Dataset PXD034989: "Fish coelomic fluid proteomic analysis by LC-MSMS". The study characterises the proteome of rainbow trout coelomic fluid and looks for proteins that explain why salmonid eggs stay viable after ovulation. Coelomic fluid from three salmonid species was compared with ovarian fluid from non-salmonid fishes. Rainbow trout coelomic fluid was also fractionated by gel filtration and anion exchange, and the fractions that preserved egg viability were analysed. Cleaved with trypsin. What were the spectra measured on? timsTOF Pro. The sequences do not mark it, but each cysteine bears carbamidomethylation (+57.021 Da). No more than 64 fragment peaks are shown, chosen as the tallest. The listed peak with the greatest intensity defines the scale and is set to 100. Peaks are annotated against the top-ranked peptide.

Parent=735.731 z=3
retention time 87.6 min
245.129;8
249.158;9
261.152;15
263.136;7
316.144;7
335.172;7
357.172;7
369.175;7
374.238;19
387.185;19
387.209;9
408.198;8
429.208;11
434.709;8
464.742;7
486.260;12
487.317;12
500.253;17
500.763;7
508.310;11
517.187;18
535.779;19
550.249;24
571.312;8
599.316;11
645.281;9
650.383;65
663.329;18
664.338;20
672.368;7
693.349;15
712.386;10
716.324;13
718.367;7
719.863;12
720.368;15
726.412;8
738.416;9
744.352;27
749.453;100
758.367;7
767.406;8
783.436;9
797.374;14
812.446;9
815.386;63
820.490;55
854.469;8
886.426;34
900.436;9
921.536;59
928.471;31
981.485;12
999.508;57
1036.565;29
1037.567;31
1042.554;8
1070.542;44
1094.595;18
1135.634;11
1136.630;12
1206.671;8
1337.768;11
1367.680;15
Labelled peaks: y2+ = 261.152, y3+ = 374.238, y4+ = 487.317, y5+ = 650.383, y6+ = 749.453, y7+ = 820.490, y8+ = 921.536, y9+ = 1036.565, y10+ = 1135.634, y11+ = 1206.671, b5+ = 517.187, b6+ = 645.281, b7+ = 744.352, b8+ = 815.386, b8++ = 408.198, b9+ = 928.471, b9++ = 464.742, b10+ = 999.508, b10++ = 500.253, b11+ = 1070.542, b11++ = 535.779, b14++ = 693.349, b8-H2O+ = 797.374, b10-H2O+ = 981.485, b14-H2O+ = 1367.680, b15-H2O++ = 719.863, a11+ = 1042.554, internal VY = 263.136, internal AVDT = 387.185, internal QGDK = 429.208, b15-H2O++ M+1 = 720.368, y9+ M+1 = 1037.567, y10+ M+1 = 1136.630
Peptide: TDQGDKVALAAVDTAVYILNK
ID confidence: high, 99%
Alternative assignments: -
Mods: none | Chemical formula: C97H161N25O33 | Theoretical neutral mass: 2204.1689 Da | Matched intensity: 71% | Residues whose order the peaks leave open: T1-D5, N20-K21